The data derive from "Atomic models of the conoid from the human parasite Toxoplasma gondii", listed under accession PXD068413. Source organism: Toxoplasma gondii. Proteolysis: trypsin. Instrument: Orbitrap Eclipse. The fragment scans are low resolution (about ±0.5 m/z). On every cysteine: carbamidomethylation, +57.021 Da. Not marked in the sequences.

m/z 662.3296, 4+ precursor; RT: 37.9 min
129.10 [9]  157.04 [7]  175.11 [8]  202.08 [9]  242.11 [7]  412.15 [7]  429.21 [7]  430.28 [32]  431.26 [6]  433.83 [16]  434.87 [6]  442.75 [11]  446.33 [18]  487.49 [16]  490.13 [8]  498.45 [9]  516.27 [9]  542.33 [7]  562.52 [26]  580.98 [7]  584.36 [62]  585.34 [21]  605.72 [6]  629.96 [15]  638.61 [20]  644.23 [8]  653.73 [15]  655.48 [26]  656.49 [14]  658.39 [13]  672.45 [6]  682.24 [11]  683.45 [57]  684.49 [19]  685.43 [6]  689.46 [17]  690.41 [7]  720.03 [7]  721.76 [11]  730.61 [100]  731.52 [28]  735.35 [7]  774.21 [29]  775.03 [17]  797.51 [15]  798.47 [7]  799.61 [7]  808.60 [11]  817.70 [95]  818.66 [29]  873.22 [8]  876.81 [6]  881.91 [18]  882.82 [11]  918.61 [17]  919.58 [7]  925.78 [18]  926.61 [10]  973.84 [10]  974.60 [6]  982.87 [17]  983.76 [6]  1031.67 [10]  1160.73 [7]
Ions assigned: 175.11 (y1) | 446.33 (y4) | 689.46 (y6) | 918.61 (y8) | 1031.67 (y9) | 1160.73 (y10) | 580.98 (y10²⁺) | 638.61 (y11²⁺) | 682.24 (y12²⁺) | 730.61 (y13²⁺) | 487.49 (y13³⁺) | 774.21 (y14²⁺) | 817.70 (y15²⁺) | 881.91 (y16²⁺) | 925.78 (y17²⁺) | 982.87 (y18²⁺) | 430.28 (b4) | 584.36 (b6) | 683.45 (b7) | 797.51 (b8) | 442.75 (b9²⁺) | 653.73 (b19³⁺) | 429.21 (y4-NH3) | 672.45 (y6-NH3) | 129.10 (a1) | 516.27 (y9²⁺ or y14³⁺) | 655.48 (a7 or y18³⁺) | 808.60 (b16²⁺ or y15-H2O²⁺) | 431.26 (b4 iso1) | 585.34 (b6 iso1) | 684.49 (b7 iso1) | 690.41 (y6 iso1) | 798.47 (b8 iso1) | 919.58 (y8 iso1)
Ranking:
1) RSVSPGVNSESSPSDELTKQDGLTR, probability 0.99
Calculated monoisotopic mass: 2645.2893 Da
Bonds covered: 16 of 24
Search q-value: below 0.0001
Protein match: Uncharacterized protein (TGME49_250820, A0A125YIE5)
Location: 538-562
Measured neutral mass: 2645.289 Da
Residues whose order the peaks leave open: R1-S4, P5-G6, T18-K19, Q20-D21, G22-T24